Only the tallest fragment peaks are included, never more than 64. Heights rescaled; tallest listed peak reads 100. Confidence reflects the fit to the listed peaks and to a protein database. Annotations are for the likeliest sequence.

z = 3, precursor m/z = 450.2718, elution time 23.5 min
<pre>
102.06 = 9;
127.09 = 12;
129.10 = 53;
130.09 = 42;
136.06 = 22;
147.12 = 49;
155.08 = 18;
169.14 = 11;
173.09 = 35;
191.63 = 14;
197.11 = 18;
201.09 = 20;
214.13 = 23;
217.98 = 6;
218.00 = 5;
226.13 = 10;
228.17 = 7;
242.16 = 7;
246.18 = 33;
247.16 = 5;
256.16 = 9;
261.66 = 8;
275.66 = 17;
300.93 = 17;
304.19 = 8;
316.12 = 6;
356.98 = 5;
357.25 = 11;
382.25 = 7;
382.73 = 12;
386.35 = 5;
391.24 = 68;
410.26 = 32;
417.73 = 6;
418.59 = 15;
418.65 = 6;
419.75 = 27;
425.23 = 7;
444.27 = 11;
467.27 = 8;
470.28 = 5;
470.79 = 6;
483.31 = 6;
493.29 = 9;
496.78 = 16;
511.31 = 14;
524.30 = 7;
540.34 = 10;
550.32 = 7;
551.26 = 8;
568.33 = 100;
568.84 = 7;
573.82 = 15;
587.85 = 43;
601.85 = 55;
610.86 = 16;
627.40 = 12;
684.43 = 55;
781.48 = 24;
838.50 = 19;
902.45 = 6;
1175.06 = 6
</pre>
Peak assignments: 147.12 y1 +K, 357.25 y3 +PL, 627.40 y5 +NR, 684.43 y6 +G, 781.48 y7 +P, 391.24 y7(2+), 838.50 y8 +G, 419.75 y8(2+), 470.28 y9(2+) +T, 214.13 b2 +GR, 410.26 b4 +PV, 511.31 b5 +T, 256.16 b5(2+), 568.33 b6 +G, 496.78 b10(2+), 601.85 b12(2+) +PL, 129.10 y1-H2O, 130.09 y1-NH3, 382.73 y7-NH3(2+), 197.11 b2-NH3, 493.29 b5-H2O, 247.16 b5-H2O(2+), 550.32 b6-H2O, 275.66 b6-H2O(2+), 540.34 a6, 444.27 parent-H2O(3+), 127.09 internal-GP-CO, 155.08 internal-GP, 425.23 internal-PGNR
Interpretation: GRPVTGPGNRPLK
How sure: 99%
PTMs: none; Elemental formula: C58H101N21O16; Monoisotopic mass: 1347.7735 Da; Share of listed intensity explained: 66%; Bond coverage: 8 of 12; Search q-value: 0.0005; Order not shown by the fragments: G1-R2, P3-V4, N9-R10, P11-L12

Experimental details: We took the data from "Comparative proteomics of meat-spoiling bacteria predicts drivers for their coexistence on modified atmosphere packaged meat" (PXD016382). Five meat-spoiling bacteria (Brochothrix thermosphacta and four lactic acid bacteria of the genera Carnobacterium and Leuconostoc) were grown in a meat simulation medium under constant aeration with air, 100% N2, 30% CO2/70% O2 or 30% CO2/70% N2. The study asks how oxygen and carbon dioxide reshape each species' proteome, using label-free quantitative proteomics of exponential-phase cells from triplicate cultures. Sample conditions: material: bacterial cells; medium: meat simulation medium; time: exponential growth phase. The enzyme used for digestion was trypsin. Acquisition details: instrument Q Exactive HF-X, fragmentation HCD.